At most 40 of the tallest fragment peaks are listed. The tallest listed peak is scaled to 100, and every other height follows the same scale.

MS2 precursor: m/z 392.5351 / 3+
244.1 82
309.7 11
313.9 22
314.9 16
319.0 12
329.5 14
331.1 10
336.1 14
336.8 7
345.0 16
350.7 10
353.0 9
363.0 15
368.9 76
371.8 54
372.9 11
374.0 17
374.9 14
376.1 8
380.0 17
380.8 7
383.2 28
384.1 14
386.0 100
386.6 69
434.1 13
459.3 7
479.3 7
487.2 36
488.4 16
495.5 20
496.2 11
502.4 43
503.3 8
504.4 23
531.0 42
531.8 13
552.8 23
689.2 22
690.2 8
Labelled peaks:
* 434.1 = y4
* 309.7 = y6^2
* 371.8 = b8^2
* 386.6 = prec-18^3
Leading candidate: LGNSADALESAK
Chance of being right: 75%

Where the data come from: Recorded for this sample: run type: standard; material: synthetic tryptic peptide pool. Run on Orbitrap Fusion ETD, fragmented with CID. Fragment m/z values are accurate only to about 0.5. Origin: chemical peptide synthesis.